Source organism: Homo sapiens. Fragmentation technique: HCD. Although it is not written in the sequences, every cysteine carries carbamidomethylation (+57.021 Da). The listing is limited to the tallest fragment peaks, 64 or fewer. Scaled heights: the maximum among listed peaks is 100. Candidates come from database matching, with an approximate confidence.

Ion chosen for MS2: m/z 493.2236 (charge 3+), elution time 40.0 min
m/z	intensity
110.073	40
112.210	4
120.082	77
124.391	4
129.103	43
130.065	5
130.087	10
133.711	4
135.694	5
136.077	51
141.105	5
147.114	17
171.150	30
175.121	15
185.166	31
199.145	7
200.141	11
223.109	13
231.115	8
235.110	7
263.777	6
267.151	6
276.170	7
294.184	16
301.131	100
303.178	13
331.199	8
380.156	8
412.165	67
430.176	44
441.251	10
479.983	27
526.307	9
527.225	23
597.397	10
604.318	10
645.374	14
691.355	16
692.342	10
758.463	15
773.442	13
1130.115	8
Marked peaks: 147.114: y1; 294.184: y2; 441.251: y3; 604.318: y4; 691.355: y5; 301.131: b2; 430.176: b3; 527.225: b4; 129.103: y1-H2O; 130.087: y1-NH3; 412.165: b3-H2O; 110.073: immonium H; 120.082: immonium F; 136.077: immonium Y
Putative peptide: HYEPMESYFFK
Posterior probability: 99%
PTMs: none; Precursor mass error: +7.2 ppm; Taxon: Homo sapiens